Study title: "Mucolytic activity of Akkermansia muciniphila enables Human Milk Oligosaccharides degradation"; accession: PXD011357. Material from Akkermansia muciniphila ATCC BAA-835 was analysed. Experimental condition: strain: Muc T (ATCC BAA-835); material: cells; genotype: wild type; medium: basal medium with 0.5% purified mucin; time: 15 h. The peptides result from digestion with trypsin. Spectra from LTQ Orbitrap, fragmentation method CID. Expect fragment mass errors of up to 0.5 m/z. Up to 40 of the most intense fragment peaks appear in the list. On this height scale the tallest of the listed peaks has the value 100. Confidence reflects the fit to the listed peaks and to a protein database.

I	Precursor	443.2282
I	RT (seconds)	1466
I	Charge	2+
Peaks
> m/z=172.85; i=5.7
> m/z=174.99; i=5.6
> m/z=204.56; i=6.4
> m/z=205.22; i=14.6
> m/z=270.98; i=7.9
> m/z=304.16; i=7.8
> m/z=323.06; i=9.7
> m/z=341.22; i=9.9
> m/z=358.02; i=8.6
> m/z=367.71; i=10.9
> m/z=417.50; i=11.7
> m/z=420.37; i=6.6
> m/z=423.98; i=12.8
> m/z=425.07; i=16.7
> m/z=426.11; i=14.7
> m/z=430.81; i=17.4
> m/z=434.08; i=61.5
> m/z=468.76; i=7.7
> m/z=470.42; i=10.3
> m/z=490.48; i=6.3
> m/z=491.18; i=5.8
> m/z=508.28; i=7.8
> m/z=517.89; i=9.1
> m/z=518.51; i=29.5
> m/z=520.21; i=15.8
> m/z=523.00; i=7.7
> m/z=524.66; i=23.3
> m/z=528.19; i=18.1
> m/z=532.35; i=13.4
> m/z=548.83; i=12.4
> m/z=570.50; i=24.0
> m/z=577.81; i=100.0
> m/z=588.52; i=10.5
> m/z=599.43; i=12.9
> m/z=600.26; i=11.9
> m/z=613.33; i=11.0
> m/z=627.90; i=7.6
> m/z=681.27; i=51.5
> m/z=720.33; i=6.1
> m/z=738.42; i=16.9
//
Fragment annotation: 174.99: y_1; 205.22: b_2; 304.16: y_2; 341.22: y_5++; 417.50: y_3; 434.08: precursor-H2O++; 518.51: y_4; 681.27: y_5; 720.33: y_6-H2O; 738.42: y_6
Top candidate: FGYTLER
Confidence in the match: 0.99
Alternative assignments: none
Modifications: none | Formula: C41H60N10O12 | Theoretical neutral mass: 884.4392 Da | Precursor mass error: +3.0 ppm | Share of listed intensity explained: 33% | Bonds covered: 6 of 6 | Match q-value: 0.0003 | Protein's organism: Akkermansia muciniphila | Neutral mass: 884.442 Da